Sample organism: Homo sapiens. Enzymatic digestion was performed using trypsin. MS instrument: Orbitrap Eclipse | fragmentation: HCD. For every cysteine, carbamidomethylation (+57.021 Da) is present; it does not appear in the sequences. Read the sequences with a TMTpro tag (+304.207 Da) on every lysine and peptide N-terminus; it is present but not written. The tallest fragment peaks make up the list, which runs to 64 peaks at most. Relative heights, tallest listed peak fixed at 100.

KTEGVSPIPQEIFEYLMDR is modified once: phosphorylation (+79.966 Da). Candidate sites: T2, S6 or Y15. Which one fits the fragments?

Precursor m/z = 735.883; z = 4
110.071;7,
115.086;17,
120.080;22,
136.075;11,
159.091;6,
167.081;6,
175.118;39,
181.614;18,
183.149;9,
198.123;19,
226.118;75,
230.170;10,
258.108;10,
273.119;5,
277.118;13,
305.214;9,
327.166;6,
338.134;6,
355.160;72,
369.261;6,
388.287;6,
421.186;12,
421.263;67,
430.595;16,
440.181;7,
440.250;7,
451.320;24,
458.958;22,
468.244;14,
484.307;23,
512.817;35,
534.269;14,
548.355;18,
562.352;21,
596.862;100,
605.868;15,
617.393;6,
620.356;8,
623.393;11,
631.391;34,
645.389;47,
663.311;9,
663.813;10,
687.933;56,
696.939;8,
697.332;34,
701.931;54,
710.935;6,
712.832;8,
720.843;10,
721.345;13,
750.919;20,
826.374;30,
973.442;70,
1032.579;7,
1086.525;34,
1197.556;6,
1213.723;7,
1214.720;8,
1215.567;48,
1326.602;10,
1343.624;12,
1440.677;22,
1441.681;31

The site turns out to be S6: KTEGVS[Phospho]PIPQEIFEYLMDR. The fragment evidence, b3++ at 484.307, b4++ at 512.817 and b5++ at 562.352, agrees with S6 but not with T2. On the basis of y5+ at 697.332, y7+ at 973.442 and y9+ at 1215.567, the site that fits is S6, not Y15.

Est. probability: 99%
Ions assigned: [(120.080, "F immonium"), (136.075, "Y immonium"), (175.118, "y1+"), (198.123, "internal PQ-CO"), (226.118, "internal PQ"), (258.108, "internal QE"), (273.119, "y2-NH3+"), (277.118, "internal FE"), (305.214, "tag ion"), (355.160, "internal PQE"), (369.261, "b1++"), (421.186, "y3+"), (440.181, "internal FEY"), (468.244, "internal IPQE"), (484.307, "b3++"), (512.817, "b4++"), (534.269, "y4+"), (562.352, "b5++"), (596.862, "b6-H3PO4++"), (645.389, "b7-H3PO4++"), (663.311, "y10-H2O++"), (663.813, "y10-H2O++ iso1"), (697.332, "y5+"), (701.931, "b8-H3PO4++"), (720.843, "y11++"), (721.345, "y11++ iso1"), (750.919, "b8++"), (826.374, "y6+"), (973.442, "y7+"), (1086.525, "y8+"), (1197.556, "y9-H2O+"), (1215.567, "y9+"), (1326.602, "y10-NH3+"), (1343.624, "y10+"), (1440.677, "y11+"), (1441.681, "y11+ iso1")]